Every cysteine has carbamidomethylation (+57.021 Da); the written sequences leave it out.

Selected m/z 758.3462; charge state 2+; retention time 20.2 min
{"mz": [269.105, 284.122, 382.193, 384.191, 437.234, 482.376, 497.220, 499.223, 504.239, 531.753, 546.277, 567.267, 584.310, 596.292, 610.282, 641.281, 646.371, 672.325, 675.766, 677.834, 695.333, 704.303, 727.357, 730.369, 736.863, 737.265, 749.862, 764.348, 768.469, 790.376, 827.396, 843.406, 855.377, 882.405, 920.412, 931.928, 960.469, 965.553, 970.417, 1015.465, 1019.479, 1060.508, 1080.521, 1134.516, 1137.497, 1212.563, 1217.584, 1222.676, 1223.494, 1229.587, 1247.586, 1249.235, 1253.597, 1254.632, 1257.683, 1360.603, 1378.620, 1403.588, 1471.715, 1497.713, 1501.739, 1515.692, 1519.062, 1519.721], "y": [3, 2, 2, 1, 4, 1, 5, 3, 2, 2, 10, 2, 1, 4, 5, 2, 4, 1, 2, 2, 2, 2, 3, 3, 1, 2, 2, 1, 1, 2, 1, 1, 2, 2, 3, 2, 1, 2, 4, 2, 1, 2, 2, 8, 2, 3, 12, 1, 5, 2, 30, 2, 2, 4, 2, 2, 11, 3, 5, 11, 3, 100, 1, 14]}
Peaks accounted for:
  269.105 b2+
  382.193 b3+
  497.220 b4+
  546.277 y4+
  596.292 b5+
  827.396 a7+
  855.377 b7+
  920.412 y7+
  970.417 b8+
  1019.479 y8+
  1134.516 y9+
  1229.587 y10-H2O+
  1247.586 y10+
  1360.603 y11-H2O+
  1378.620 y11+
  1515.692 parent+
Peptide candidates:
#1 HMLDVMQDHFSR | secure, 99%
Formula: C64H98N20O19S2
Share of listed intensity explained: 58%
Bond coverage: 7 of 11
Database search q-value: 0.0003
From protein: Clusterin (CLU, P10909)
Location: 171-182
Species: Homo sapiens
Precursor neutral mass: 1514.678 Da
Specificity: one end was not made by the enzyme

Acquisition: Sample: Homo sapiens. Digest: trypsin. MS/MS acquired on maXis.